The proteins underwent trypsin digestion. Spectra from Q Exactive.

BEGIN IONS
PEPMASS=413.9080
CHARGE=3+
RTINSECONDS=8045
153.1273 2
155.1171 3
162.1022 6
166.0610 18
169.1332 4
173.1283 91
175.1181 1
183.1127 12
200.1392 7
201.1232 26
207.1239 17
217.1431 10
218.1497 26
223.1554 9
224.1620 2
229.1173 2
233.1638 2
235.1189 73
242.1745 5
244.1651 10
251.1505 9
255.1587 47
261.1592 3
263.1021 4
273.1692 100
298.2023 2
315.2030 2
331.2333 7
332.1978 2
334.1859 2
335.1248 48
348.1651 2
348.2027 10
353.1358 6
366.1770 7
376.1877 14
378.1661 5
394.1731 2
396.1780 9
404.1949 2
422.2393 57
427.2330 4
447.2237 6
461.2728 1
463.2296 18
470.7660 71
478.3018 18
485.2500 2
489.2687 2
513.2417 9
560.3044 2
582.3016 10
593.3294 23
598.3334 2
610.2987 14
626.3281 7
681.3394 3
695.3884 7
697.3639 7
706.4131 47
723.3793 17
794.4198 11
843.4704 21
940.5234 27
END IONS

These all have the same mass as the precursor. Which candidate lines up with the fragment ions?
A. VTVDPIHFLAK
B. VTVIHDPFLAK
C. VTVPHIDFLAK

C fits best. Matching b and y ions: 6 for A, 6 for B and 10 for C.

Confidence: confident, 99%
Peaks accounted for:
173.1283  a2
183.1127  b2-H2O
200.1392  y2-H2O
201.1232  b2
207.1239  PH-CO internal
218.1497  y2
223.1554  HI-CO internal
229.1173  ID internal
233.1638  FL-CO internal
235.1189  PH internal
251.1505  HI internal
261.1592  FL internal
263.1021  DF internal
331.2333  y3
332.1978  FLA internal
334.1859  VPH internal
348.2027  PHI internal
366.1770  HID internal
376.1877  IDF internal
422.2393  y7++
447.2237  DFLA internal
461.2728  y4-NH3
463.2296  PHID internal
470.7660  y8++
478.3018  y4
489.2687  IDFL internal
513.2417  HIDF internal
593.3294  y5
610.2987  PHIDF internal
706.4131  y6
723.3793  PHIDFL internal
843.4704  y7
940.5234  y8